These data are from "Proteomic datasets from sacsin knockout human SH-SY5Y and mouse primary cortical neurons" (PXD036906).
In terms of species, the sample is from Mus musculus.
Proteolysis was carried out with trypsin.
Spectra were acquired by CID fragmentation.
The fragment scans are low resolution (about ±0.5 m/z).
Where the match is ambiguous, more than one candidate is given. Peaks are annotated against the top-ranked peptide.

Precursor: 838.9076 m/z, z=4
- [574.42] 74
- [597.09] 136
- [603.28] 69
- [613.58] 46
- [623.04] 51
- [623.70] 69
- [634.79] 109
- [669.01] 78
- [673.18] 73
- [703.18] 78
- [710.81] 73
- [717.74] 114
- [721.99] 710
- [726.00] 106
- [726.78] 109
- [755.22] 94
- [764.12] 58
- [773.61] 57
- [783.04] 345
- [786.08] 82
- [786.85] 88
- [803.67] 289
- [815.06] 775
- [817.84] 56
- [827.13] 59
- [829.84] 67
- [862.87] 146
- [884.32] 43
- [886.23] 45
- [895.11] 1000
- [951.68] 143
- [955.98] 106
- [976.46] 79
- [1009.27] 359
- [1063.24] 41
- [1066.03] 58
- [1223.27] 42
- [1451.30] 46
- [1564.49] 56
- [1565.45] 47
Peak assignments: 721.99 = y10 2+, 786.85 = y11 2+, 815.06 = y12 2+, 895.11 = y13 2+, 597.09 = y13 3+, 951.68 = y14 2+, 634.79 = y14 3+, 1009.27 = y15 2+, 710.81 = y16 3+, 764.12 = y17 3+, 884.32 = y21 3+, 574.42 = b3, 703.18 = b4, 976.46 = b7, 783.04 = b12 2+, 862.87 = b13 2+, 955.98 = b15 2+
First choice: (tmt)-AC(cam)IEN(deam)GTSC(cam)IDIC(cam)GEPQFLELMHAK(tmt)
Confidence: 90%
PTMs: a TMT 6/10/11-plex tag on the N-terminus, carbamidomethylation on C2, deamidation on N5, carbamidomethylation on C9, carbamidomethylation on C13 and a TMT 6/10/11-plex tag on K25 | Formula: C137[13C]8H232N34[15N]2O46S4 | Calculated monoisotopic mass: 3351.6013 Da | Explained intensity: 71% | Bonds covered: 11 of 24 | Source protein: Saccharopine dehydrogenase-like oxidoreductase (Sccpdh, Q8R127) | Residues: 112-136 | Taxon: Mus musculus | Residues the ladder does not order: A1-I3, N5-T7, P16-K25